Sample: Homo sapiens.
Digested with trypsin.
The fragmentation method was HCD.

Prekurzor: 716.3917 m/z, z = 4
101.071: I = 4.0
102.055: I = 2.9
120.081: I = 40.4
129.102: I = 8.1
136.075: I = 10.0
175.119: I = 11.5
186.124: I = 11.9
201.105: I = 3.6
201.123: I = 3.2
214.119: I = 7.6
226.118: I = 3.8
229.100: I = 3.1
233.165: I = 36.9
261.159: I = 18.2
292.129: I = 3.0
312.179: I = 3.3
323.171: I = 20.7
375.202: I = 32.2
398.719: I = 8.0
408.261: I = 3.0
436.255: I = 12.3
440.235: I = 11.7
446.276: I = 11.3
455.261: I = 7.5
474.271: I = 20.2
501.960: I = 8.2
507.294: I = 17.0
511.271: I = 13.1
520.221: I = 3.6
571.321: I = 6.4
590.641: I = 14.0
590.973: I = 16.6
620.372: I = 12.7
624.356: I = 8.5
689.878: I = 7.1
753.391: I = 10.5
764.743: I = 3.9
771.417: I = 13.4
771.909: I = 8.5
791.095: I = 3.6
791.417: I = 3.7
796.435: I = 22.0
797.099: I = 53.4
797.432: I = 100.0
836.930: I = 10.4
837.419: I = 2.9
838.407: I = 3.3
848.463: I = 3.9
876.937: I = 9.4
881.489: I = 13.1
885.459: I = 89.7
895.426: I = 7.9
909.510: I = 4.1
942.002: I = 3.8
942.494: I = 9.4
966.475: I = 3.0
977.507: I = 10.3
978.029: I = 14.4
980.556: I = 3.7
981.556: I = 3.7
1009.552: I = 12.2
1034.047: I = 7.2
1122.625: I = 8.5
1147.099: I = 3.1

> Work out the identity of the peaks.
y(1) +R 175.12, y(2) +H 312.18, y(4) +GA 440.24, y(5) +A 511.27, y(6) +L 624.36, y(7) +E 753.39, y(8) +K 881.49, y(9) +Q 1009.55, y(10) +L 1122.63, y(12) 2+ +QQ 689.88, y(13) 2+ +Y 771.42, y(14) 2+ +M 836.93, y(15) 2+ +P 885.46, y(15) 3+ 590.64, y(16) 2+ +L 942.00, y(17) 2+ +A 977.51, y(18) 2+ +I 1034.05, y(20) 3+ +PQ 764.74, y(21) 3+ +P 797.10, b(2) +FI 261.16, b(3) +N 375.20, b(4) +V 474.27, b(5) +P 571.32, b(7) +PQ 796.44, b(8) +I 909.51, b(9) +A 980.56, y(15)-NH3 2+ 876.94, a(2) 233.17, a(4) 446.28, int. NV-CO 186.12, int. PM-CO 201.11, int. NV 214.12, int. PQ 226.12, int. PM 229.10, int. YQ 292.13, int. PPQ 323.17, int. PPQI 436.26, int. PPQIA 507.29, int. PMYQ 520.22, int. PPQIAL 620.37, immonium Q 101.07, immonium E 102.06, immonium F 120.08, immonium Y 136.08, y(15) 3+ iso1 590.97, y(21) 3+ iso1 797.43, b(9) iso1 981.56

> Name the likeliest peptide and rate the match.
1) FINVPPQIALPMYQQLQKELAGAHR [0.99]

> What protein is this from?
BRCA2 and CDKN1A-interacting protein (BCCIP, Q9P287), residues 184 to 208.

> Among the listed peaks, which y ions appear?
y1, y2, y4, y5, y6, y7, y8, y9, y10, y12, y13, y14, y15, y16, y17, y18, y20 and y21.